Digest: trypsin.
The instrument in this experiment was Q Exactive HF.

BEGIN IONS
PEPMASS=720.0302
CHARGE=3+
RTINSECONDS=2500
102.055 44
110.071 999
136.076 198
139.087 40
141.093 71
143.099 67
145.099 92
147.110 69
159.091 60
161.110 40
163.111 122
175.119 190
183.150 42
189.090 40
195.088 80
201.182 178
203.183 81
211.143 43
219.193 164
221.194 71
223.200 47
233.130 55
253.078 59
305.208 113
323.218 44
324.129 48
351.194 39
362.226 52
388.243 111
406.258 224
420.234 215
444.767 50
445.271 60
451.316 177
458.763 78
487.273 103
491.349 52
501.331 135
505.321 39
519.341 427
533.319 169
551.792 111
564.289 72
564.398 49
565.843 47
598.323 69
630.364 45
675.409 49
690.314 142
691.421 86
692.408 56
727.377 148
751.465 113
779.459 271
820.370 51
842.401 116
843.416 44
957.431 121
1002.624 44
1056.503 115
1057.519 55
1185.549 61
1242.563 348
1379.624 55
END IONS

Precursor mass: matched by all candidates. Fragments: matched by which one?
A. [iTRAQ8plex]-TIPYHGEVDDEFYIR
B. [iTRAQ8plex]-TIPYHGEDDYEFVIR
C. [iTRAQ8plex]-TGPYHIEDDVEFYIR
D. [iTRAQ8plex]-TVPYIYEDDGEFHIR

A - [iTRAQ8plex]-TIPYHGEVDDEFYIR. Count of matched b and y ions: 16 for A, 13 for B, 7 for C and 4 for D.

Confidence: 99%
Ions assigned:
mz,ion
102.06,immonium E
110.07,immonium H
136.08,immonium Y
175.12,y1
183.15,internal IP-CO
195.09,internal HG
211.14,internal IP
324.13,internal HGE
406.26,b1
458.76,b5++
487.27,b6++
491.35,a2
501.33,b2-H2O
519.34,b2
551.79,b7++
690.31,y11++
727.38,y5
751.47,a4
779.46,b4
820.37,y13++
842.40,y6
957.43,y7
1056.50,y8
1185.55,y9
1242.56,y10
1379.62,y11